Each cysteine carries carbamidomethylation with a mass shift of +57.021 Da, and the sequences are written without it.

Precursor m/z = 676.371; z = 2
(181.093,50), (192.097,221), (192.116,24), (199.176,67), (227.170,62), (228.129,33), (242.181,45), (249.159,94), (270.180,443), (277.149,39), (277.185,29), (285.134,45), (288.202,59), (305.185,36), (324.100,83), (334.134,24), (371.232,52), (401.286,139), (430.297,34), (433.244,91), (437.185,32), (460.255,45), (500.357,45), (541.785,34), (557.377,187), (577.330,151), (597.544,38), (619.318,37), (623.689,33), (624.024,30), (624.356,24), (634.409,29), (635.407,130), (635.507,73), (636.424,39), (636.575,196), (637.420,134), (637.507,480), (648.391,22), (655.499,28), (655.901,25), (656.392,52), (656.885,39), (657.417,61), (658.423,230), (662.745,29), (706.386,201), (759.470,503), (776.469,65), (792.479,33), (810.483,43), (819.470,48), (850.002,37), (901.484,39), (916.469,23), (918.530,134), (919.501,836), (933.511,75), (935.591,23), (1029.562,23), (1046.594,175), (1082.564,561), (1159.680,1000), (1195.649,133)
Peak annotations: 288.202 [y2 +LR]; 401.286 [y3 +L]; 500.357 [y4 +V]; 557.377 [y5 +G]; 658.423 [y6 +T]; 759.470 [y7 +T]; 919.501 [y8 +C]; 460.255 [y8^2+]; 1082.564 [y9 +Y]; 541.785 [y9^2+]; 1195.649 [y10 +L]; 270.180 [b2 +[Carbamyl]-LL]; 433.244 [b3 +Y]; 371.232 [y7-H2O^2+]; 901.484 [y8-H2O]; 324.100 [YC internal]; 437.185 [LYC internal]
Match: [Carbamyl]-LLYCTTGVLLR
Confidence: near certain
Mods: carbamylation on the N-terminus; Share of listed intensity explained: 45%; Cleavages seen: 9 of 10; Order not shown by the fragments: L10-R11

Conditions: Species sampled: Homo sapiens. Sample details: strain: BT-474; material: cultured breast cancer cells; extract: full proteome, hydrophilic strong anion exchange fractionation; fraction: 3. Protein digestion was performed with trypsin. Fragmentation type: HCD.